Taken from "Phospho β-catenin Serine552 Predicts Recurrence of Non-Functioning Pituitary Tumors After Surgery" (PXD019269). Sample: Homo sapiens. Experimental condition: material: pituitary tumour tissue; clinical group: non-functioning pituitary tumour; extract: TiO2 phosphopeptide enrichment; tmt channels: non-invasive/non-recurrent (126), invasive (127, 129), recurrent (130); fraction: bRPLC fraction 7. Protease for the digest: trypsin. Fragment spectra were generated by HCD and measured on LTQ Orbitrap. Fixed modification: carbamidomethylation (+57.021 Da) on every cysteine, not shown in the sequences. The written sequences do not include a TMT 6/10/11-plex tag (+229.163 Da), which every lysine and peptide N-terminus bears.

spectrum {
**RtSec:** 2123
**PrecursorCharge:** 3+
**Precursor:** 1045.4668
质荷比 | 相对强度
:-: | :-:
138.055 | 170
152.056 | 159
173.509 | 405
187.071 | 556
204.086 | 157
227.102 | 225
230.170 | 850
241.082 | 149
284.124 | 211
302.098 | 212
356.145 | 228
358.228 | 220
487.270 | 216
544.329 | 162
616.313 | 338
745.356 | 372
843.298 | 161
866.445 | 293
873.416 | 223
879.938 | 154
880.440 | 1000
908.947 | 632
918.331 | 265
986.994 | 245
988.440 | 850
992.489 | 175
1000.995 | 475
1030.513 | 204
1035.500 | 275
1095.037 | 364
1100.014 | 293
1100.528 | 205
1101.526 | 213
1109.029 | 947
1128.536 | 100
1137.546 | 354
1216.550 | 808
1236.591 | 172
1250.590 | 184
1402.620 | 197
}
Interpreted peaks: {"y2-H2O": 187.07, "int. PE": 227.10, "whole tag": 230.17, "int. EGP": 284.12, "int. DGE": 302.10, "int. PEE": 356.15, "b1": 358.23, "b2": 487.27, "int. GEK": 544.33, "b3": 616.31, "b4": 745.36, "y8-H2O": 843.30, "b5": 873.42, "b11²⁺": 880.44, "b12²⁺": 908.95, "y9": 918.33, "b6": 988.44, "b14-NH3²⁺": 992.49, "b14²⁺": 1001.00, "b15-H2O²⁺": 1035.50, "b7": 1101.53, "b16²⁺": 1109.03, "b17-H2O²⁺": 1128.54, "b17²⁺": 1137.55, "b8": 1216.55, "b19²⁺": 1250.59, "b10": 1402.62}
Ranked matches:
* QEEEQDLDGEKGPSSEGPEEEDGEG [99%]
From protein: Matrix-remodeling-associated protein 7 (MXRA7, P84157); Species: Homo sapiens; Precursor neutral mass: 3133.379 Da; Order not shown by the fragments: G9-E10, P13-S14, S15-E16, P18-E19, E20-G25